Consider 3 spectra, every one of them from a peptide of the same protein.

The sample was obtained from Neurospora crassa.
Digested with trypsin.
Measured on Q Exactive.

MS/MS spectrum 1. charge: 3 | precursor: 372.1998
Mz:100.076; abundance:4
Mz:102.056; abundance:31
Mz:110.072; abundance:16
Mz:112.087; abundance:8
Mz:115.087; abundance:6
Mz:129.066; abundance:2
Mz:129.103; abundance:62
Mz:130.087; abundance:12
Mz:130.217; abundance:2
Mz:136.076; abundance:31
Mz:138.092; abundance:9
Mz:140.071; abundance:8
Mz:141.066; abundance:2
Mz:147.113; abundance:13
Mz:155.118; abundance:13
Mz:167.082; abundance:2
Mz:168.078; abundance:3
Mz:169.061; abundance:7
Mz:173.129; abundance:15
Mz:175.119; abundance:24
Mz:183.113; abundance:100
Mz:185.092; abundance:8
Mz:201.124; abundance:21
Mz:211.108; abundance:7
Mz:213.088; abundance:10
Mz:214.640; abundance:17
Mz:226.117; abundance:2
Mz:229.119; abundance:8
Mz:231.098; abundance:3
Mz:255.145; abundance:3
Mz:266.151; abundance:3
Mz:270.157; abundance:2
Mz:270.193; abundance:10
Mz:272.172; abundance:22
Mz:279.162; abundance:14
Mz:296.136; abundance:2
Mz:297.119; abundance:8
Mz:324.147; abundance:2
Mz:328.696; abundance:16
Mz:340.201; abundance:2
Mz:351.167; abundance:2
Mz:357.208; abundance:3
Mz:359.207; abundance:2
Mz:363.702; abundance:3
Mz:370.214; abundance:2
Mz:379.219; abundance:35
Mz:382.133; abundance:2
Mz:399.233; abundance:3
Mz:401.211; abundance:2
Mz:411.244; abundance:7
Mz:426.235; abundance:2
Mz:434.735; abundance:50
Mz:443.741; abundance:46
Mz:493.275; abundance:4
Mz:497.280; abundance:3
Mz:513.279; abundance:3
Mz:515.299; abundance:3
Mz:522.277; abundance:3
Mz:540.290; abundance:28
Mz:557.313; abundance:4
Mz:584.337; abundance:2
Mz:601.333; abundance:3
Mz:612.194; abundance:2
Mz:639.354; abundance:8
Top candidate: EVETVERPR, probability 0.99
Annotation: 102.056 a1+; 112.087 imm R-NH3; 175.119 y1+; 201.124 a2+; 211.108 b2-H2O+; 213.088 internal-ET-H2O; 214.640 y3++; 229.119 b2+; 231.098 internal-ET; 255.145 y2-NH3+; 270.157 y4-H2O++; 272.172 y2+; 279.162 y4++; 328.696 y5++; 370.214 y6-H2O++; 379.219 y6++; 411.244 y3-NH3+; 434.735 y7-H2O++; 443.741 y7++; 493.275 y8++; 540.290 y4-NH3+; 557.313 y4+; 639.354 y5-NH3+

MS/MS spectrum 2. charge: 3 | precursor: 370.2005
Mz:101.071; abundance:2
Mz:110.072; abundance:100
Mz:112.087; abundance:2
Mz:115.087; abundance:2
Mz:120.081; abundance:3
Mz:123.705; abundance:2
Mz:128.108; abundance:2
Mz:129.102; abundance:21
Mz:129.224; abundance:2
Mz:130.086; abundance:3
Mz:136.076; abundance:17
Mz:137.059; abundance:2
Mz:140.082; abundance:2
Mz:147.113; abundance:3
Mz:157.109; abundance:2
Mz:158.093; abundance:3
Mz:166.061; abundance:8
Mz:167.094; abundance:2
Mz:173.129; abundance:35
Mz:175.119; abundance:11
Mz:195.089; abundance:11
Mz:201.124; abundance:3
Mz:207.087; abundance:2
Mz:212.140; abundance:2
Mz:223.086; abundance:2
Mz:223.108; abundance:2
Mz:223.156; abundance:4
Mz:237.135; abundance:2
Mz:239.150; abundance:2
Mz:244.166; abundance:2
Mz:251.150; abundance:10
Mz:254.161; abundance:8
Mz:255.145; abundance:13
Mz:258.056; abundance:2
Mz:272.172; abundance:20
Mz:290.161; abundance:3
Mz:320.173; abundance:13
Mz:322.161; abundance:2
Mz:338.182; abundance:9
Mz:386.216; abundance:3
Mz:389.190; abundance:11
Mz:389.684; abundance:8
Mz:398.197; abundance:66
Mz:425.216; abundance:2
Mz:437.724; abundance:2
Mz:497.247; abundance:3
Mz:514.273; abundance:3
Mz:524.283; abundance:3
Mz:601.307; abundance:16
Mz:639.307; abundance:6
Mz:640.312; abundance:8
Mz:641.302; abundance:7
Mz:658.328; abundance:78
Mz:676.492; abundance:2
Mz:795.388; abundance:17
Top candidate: ISIHGSQNPR, probability 0.99
Annotation: 101.071 imm Q; 110.072 imm H; 112.087 imm R-NH3; 157.109 y1-H2O+; 158.093 y1-NH3+; 167.094 internal-HG-CO; 173.129 a2+; 175.119 y1+; 195.089 internal-HG; 201.124 b2+; 223.156 internal-IH-CO; 251.150 internal-IH; 254.161 y2-H2O+; 255.145 y2-NH3+; 272.172 y2+; 320.173 internal-SIH-H2O; 338.182 internal-SIH; 386.216 y3+; 389.190 y7-H2O++; 389.684 y7-NH3++; 398.197 y7++; 497.247 y4-NH3+; 514.273 y4+; 601.307 y5+; 640.312 y6-H2O+; 641.302 y6-NH3+; 658.328 y6+; 795.388 y7+

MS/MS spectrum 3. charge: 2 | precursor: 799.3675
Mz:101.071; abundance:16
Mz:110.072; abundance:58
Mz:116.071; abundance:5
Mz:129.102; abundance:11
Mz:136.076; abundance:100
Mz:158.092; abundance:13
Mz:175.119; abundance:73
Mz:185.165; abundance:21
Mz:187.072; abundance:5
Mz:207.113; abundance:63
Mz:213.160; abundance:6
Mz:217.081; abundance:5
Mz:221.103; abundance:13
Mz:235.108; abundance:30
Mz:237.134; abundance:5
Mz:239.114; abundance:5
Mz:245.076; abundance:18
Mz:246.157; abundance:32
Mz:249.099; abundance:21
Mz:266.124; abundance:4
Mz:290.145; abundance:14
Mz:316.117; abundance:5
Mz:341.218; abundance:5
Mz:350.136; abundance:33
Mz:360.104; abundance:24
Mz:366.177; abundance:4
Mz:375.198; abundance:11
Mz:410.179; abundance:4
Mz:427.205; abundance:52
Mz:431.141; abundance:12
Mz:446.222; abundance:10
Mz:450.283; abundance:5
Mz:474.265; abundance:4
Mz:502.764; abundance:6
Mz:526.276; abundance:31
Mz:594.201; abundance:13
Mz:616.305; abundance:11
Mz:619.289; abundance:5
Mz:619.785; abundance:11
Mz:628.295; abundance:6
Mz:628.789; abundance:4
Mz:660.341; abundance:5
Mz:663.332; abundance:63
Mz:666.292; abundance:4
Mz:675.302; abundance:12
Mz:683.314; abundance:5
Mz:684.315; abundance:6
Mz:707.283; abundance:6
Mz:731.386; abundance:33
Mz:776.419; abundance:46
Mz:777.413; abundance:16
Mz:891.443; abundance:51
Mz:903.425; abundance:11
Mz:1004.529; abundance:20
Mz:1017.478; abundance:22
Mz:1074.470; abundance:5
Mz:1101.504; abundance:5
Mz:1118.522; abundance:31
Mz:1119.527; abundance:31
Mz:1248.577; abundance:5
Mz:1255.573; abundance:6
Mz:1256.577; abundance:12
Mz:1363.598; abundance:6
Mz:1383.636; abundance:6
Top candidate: YADEDIDIHVHDR, probability 0.99
Annotation: 110.072 imm H; 136.076 imm Y; 158.092 y1-NH3+; 175.119 y1+; 187.072 internal-AD; 207.113 a2+; 217.081 internal-DE-CO; 235.108 b2+; 237.134 internal-HV; 245.076 internal-DE; 290.145 y2+; 350.136 b3+; 360.104 internal-DED; 366.177 internal-DIH; 410.179 y3-NH3+; 427.205 y3+; 431.141 internal-ADED; 446.222 y7++; 502.764 y8++; 526.276 y4+; 594.201 b5+; 663.332 y5+; 707.283 b6+; 776.419 y6+; 891.443 y7+; 1004.529 y8+; 1248.577 y10+; 1363.598 y11+

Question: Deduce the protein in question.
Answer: DUF8035 domain-containing protein (NCU00627, Q7SI25).

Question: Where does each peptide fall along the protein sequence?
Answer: YADEDIDIHVHDR (37-49), EVETVERPR (71-79), ISIHGSQNPR (440-449).

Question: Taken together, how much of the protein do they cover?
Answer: Covered: 32 of 569 residues = 6%.